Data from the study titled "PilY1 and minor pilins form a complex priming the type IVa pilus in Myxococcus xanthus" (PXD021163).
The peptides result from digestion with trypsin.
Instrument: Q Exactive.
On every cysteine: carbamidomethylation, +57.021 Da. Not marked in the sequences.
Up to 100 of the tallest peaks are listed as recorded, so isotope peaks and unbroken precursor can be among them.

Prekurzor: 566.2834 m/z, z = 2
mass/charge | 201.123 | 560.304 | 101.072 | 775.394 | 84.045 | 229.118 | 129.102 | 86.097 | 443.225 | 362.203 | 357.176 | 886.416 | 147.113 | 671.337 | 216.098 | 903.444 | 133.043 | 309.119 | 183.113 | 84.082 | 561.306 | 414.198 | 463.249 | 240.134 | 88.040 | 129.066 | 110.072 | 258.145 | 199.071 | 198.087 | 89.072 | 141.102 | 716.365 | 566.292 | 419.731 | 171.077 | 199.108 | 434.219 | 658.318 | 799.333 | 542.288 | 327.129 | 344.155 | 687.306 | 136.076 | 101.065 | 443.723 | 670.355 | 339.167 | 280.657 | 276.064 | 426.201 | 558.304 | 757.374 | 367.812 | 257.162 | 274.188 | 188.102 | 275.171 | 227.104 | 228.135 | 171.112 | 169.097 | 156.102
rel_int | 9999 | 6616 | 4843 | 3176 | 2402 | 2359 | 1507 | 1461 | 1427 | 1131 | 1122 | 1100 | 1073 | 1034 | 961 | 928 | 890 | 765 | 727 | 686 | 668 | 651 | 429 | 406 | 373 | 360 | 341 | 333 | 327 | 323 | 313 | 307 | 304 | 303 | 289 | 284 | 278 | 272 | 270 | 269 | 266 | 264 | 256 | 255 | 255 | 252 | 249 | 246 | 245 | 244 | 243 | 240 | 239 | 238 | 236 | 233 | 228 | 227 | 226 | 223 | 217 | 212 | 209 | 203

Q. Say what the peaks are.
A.
- 147.113: y1
- 275.171: y2
- 362.203: y3
- 463.249: y4
- 560.304: y5
- 280.657: y5++
- 775.394: y7
- 903.444: y8
- 229.118: b2
- 357.176: b3
- 129.102: y1-H2O
- 257.162: y2-H2O
- 258.145: y2-NH3
- 542.288: y5-H2O
- 670.355: y6-H2O
- 671.337: y6-NH3
- 757.374: y7-H2O
- 886.416: y8-NH3
- 443.225: y8-H2O++
- 339.167: b3-H2O
- 426.201: b4-H2O
- 88.040: a1
- 201.123: a2
- 171.112: int PT-CO
- 188.102: int QS-CO
- 198.087: int QS-H2O
- 199.108: int PT
- 216.098: int QS
- 344.155: int QSQ
- 414.198: int SQPT
- 84.045: immonium Q-NH3
- 84.082: immonium K-NH3
- 86.097: immonium L/I
- 101.072: immonium Q
- 443.723: y8-H2O++ isotope
- 561.306: y5 isotope

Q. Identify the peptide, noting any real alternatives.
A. DLQSQPTSQK
Estimated confidence: 99%
Alternatives: none in contention

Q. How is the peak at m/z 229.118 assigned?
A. The signal at m/z 229.118 corresponds to b2, namely the first 2 residues (DL), charge 1+.

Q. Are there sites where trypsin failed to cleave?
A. None present.

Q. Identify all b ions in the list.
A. b2 and b3.